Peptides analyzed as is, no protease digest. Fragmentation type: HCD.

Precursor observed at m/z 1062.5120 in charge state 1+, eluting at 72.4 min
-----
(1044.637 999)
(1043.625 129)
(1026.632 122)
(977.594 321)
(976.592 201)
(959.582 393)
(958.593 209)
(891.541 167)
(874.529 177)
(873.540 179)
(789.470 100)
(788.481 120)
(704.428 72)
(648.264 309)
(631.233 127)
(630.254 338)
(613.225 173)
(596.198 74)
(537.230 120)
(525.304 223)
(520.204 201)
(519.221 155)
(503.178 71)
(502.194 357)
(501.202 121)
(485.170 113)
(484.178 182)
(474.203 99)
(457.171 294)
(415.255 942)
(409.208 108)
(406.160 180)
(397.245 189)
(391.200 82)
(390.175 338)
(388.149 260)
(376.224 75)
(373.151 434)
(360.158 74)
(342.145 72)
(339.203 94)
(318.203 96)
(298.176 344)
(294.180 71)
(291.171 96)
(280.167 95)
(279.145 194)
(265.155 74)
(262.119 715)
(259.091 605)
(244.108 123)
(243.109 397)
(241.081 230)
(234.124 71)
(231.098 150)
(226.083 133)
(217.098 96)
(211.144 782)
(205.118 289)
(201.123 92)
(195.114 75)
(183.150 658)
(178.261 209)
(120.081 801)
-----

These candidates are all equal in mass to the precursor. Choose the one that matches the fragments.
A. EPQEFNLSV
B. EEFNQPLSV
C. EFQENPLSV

Candidate B. Matched b and y ions stand at 2 for A, 7 for B and 4 for C.

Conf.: 99%
Marked peaks: 120.081 imm F, 205.118 y2, 231.098 a2, 259.091 b2, 280.167 int. PLS-H2O, 298.176 int. PLS, 318.203 y3, 339.203 int. QPL, 390.175 int. FNQ, 397.245 y4-H2O, 406.160 b3, 415.255 y4, 502.194 b4-H2O, 503.178 b4-NH3, 519.221 int. EFNQ, 520.204 b4, 525.304 y5-H2O, 630.254 b5-H2O, 631.233 b5-NH3, 648.264 b5